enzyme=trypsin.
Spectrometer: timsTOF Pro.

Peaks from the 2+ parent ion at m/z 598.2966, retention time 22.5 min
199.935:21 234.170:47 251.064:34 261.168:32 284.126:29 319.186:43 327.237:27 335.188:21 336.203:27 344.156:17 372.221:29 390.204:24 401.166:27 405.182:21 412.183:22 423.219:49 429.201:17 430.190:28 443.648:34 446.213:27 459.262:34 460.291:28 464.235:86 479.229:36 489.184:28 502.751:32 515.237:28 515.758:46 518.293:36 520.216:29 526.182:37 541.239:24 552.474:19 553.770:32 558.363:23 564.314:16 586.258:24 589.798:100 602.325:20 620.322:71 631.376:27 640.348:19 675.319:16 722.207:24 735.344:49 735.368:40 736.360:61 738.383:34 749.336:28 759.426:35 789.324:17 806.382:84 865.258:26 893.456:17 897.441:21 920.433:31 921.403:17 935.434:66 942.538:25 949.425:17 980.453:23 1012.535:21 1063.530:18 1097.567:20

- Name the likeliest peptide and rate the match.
  FLEAN(deam)GVESTK (0.99)

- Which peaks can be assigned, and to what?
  {"464.235": "y_4+", "806.382": "y_8+", "620.322": "y_6+", "935.434": "y_9+", "735.344": "y_7+", "515.758": "y_10-H2O++", "401.166": "internal N(deam)GVE", "390.204": "b_3+", "335.188": "y_3+", "602.325": "y_6-H2O+"}

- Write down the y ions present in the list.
  y3, y4, y6, y7, y8 and y9.

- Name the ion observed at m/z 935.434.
  That peak, m/z 935.434, is y_9+: the last 9 residues (EANGVESTK), charge 1+.